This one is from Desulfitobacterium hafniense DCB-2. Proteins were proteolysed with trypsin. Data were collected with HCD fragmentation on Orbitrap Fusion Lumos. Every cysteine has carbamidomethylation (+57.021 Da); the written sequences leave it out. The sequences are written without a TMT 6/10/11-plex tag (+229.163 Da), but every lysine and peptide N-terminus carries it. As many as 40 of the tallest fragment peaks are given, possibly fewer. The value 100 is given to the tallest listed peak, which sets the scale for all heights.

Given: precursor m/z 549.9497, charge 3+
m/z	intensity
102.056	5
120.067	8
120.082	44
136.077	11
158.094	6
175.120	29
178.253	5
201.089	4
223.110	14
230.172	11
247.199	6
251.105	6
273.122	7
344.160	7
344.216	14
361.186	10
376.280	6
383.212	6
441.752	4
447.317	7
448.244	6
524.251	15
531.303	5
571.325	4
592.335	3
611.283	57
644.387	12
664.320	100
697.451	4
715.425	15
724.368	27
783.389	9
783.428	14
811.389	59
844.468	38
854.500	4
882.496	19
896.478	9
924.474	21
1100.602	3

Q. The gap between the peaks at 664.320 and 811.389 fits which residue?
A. For a gap of 147.069, the match is phenylalanine (F), with residue mass 147.068.

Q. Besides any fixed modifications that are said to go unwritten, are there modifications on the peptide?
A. Yes, specifically dioxidation on W1.

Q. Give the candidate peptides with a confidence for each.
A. W[Dioxidation]TDFLISYADR, 90%

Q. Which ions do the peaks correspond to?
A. 120.082 -> F immonium, 136.077 -> Y immonium, 158.094 -> y1-17, 175.120 -> y1, 223.110 -> int SY-28, 230.172 -> whole tag, 251.105 -> int SY, 273.122 -> y2-17, 344.160 -> y3-17, 361.186 -> y3, 448.244 -> b1, 524.251 -> y4, 611.283 -> y5, 664.320 -> b3, 724.368 -> y6, 783.389 -> a4, 811.389 -> b4, 896.478 -> a5, 924.474 -> b5

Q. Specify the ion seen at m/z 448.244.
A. Peak at m/z 448.244, assigned b1: the first residue (W), charge 1+.

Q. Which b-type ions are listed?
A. b1, b3, b4 and b5.

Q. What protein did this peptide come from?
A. Peptidoglycan-binding LysM (Dhaf_2273, B8FSU3), residues 180 to 190.